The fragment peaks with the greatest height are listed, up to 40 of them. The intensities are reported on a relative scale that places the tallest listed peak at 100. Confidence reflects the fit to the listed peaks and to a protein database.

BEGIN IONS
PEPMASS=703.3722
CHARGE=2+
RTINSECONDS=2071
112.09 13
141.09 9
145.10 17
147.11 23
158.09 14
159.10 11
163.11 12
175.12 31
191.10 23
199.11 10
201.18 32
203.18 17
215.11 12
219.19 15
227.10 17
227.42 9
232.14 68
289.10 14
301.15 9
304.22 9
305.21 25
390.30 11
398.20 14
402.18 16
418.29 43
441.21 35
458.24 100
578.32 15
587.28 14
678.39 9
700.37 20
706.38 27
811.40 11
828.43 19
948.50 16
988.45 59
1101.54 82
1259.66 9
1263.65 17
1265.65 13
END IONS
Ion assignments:
y1 175.12
y2 232.14
y4 458.24
y5 587.28
y6 700.37
y7 828.43
y8 988.45
b1 418.29
b2 578.32
b3 706.38
b5 948.50
y1-NH3 158.09
y2-NH3 215.11
y4-NH3 441.21
y7-NH3 811.40
a1 390.30
a3 678.39
int. EP-CO 199.11
int. EP 227.10
int. C(+57.02)Q 289.10
int. C(+57.02)QL 402.18
imm. R-NH3 112.09
Possible identities:
  (+304.21)-IC(+57.02)QLEPEGR	99%
PTMs: an iTRAQ 8-plex tag on the N-terminus and carbamidomethylation on C2
Matched intensity: 62%
Cleavages seen: 7 of 8
Observed mass: 1404.730 Da

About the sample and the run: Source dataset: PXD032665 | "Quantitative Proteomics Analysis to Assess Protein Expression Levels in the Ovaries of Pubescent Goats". Organism: Capra hircus. Recorded for this sample: strain: Anhui white goat; material: ovary; itraq mix: prepubertal and pubertal ovaries. Protein digestion was performed with trypsin. The data come from Q Exactive HF.